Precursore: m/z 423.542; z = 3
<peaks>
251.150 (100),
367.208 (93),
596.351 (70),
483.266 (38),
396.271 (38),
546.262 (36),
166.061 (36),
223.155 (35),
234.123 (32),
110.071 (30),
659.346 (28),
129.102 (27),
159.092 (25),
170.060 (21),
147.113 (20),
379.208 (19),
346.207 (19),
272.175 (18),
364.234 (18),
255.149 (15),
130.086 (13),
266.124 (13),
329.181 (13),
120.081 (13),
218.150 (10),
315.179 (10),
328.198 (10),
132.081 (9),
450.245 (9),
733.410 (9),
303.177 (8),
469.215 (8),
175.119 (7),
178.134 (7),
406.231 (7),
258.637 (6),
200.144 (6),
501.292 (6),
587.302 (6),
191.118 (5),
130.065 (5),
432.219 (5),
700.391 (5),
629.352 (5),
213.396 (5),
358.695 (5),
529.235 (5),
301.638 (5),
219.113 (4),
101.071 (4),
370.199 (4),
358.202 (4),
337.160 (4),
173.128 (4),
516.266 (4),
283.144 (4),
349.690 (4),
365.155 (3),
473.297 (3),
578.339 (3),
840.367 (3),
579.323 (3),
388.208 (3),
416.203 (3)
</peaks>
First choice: FALPANNHNDR
Estimated probability: 30%
Labelled peaks: immonium H (110.071) | immonium F (120.081) | y(1) (175.119) | a(2) (191.118) | b(2) (219.113) | y(8)^2 (469.215) | y(7) (840.367)

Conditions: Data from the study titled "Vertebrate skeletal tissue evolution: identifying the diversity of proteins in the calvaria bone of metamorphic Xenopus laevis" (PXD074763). Sample source (organism): Xenopus laevis. Recorded for this sample: material: calvaria bone (frontoparietal); time: stage NF60 (metamorphic tadpole). The digesting enzyme was trypsin. Instrument used: Q Exactive HF-X. Fragmentation used: HCD.